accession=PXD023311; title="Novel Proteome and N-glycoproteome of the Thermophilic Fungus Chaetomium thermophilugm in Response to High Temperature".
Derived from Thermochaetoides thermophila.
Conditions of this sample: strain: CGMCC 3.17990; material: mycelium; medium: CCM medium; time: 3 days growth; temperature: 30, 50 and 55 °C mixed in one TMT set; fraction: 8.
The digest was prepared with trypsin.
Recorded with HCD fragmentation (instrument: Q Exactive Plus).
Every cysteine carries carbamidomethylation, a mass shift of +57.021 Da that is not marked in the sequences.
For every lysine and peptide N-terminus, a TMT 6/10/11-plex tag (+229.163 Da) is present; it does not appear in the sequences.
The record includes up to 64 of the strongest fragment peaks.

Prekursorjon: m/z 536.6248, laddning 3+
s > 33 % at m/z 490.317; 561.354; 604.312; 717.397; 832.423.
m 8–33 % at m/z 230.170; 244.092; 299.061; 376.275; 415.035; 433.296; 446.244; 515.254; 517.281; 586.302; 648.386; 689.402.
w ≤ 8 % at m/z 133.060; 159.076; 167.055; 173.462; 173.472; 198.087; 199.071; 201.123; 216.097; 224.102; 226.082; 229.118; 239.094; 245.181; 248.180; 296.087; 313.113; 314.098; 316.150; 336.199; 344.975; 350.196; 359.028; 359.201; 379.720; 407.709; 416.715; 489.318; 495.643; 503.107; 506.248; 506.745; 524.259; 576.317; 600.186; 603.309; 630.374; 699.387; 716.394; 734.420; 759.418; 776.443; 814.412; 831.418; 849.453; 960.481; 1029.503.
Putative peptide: TDASLDQSAGGK
Probability: 0.99
Mods: only the fixed ones
Molecular formula: C61[13C]8H116N16[15N]2O25
Theoretical neutral mass: 1606.8568 Da
Error: -2.6 ppm
Share of listed intensity explained: 77%
Backbone bonds with an ion: 10 of 11
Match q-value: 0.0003
Source protein: von Willebrand domain-containing protein (CTHT_0003900, G0RZR5)
Observed mass: 1606.853 Da
Annotated peaks:
159.076	int. AS
198.087	int. QS-H2O
201.123	int. SL
216.097	int. QS
229.118	int. LD
230.170	whole tag
244.092	int. DQ
316.150	int. SLD
376.275	y_1+
379.720	y_6-H2O++
433.296	y_2+
446.244	b_2+
490.317	y_3+
517.281	b_3+
561.354	y_4+
576.317	a_4+
586.302	b_4-H2O+
604.312	b_4+
630.374	y_5-H2O+
648.386	y_5+
689.402	a_5+
699.387	b_5-H2O+
717.397	b_5+
759.418	y_6-NH3+
776.443	y_6+
814.412	b_6-H2O+
832.423	b_6+
960.481	b_7+
1029.503	b_8-H2O+